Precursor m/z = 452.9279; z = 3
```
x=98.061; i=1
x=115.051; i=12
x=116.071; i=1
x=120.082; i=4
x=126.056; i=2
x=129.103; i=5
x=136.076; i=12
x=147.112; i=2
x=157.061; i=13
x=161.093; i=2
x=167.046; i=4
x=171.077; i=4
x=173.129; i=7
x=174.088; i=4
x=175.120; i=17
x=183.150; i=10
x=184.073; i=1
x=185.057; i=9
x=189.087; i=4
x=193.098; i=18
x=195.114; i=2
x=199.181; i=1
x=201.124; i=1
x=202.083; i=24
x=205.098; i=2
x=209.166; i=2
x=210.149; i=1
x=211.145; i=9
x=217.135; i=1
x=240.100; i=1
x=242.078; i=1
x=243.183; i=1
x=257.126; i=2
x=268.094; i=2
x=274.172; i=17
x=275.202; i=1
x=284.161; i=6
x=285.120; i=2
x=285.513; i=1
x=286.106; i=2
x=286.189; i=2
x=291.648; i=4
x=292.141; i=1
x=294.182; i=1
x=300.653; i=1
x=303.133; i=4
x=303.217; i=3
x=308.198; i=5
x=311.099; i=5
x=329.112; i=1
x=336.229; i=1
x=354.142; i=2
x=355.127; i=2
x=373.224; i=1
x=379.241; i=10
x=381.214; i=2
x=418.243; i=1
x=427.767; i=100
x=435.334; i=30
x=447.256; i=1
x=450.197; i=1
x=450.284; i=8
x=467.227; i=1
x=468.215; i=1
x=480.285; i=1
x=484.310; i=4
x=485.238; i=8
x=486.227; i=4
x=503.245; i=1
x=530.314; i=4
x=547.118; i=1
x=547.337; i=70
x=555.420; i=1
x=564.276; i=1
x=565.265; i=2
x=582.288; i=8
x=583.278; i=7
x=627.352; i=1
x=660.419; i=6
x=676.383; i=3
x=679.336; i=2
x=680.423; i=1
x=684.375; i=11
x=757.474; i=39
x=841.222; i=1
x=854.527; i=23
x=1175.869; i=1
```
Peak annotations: y1 (175.12), y2 (303.22), y3 (450.28), y4 (547.34), y4(2+) (274.17), y5 (660.42), y6 (757.47), y6(2+) (379.24), y7 (854.53), y7(2+) (427.77), y8(2+) (484.31), b2 (202.08), b3 (303.13), b5 (503.25), y2-NH3 (286.19), y3-NH3(2+) (217.14), y4-NH3 (530.31), b2-H2O (184.07), b2-NH3 (185.06), b3-H2O (285.12), b3-NH3 (286.11), b5-H2O (485.24), b6-H2O (582.29), b6-NH3 (583.28), a2 (174.09), p-NH3(3+) (447.26), TS-CO internal (161.09), TS-H2O internal (171.08), SL-CO internal (173.13), LP-CO internal (183.15), TS internal (189.09), PP internal (195.11), SL internal (201.12), LP internal (211.15), LPP internal (308.20), PFK internal (373.22), imm F (120.08)
Shortlist:
* SNTSLPPLPFKR 0.99
Modified residues: none | Theoretical neutral mass: 1355.7561 Da | Explained intensity: 70% | From protein: Proliferation marker protein Ki-67 (MKI67, P46013) | Residues: 2987-2998 | Protein's organism: Homo sapiens | Neutral mass: 1355.762 Da | Order not fixed by the main ion series: S1-N2

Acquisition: Species: Homo sapiens. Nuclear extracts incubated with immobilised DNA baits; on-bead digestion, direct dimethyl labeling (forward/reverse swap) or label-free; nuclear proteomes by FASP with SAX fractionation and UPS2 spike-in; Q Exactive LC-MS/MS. Sample conditions: treatment: SP1 motif DNA; method: label-free; reduction/alkylation: TCEP and MMTS. Protease used: trypsin. Fragmentation method: HCD.